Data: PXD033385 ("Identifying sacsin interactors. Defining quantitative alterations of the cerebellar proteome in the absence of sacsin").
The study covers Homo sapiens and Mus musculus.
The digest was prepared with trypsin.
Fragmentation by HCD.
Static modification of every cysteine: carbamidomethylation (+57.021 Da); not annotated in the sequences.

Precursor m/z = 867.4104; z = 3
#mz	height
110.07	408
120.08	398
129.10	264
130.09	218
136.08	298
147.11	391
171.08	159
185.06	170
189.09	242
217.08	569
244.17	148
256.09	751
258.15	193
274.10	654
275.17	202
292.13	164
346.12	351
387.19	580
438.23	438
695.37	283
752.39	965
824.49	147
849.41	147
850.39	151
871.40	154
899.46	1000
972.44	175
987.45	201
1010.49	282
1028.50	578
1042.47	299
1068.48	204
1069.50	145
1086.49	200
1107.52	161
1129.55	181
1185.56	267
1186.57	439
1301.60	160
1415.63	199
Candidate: DSALIQMADGNQSQLAM[Oxidation]NHLNGQK (confidence 0.60)
Peak labels: 110.07 -> immonium H, 129.10 -> y1-H2O, 130.09 -> y1-NH3, 147.11 -> y1, 185.06 -> b2-H2O, 256.09 -> b3-H2O, 258.15 -> y2-NH3, 274.10 -> b3, 275.17 -> y2, 387.19 -> b4, 1028.50 -> y9, 1042.47 -> y19-NH3²⁺, 1107.52 -> y20²⁺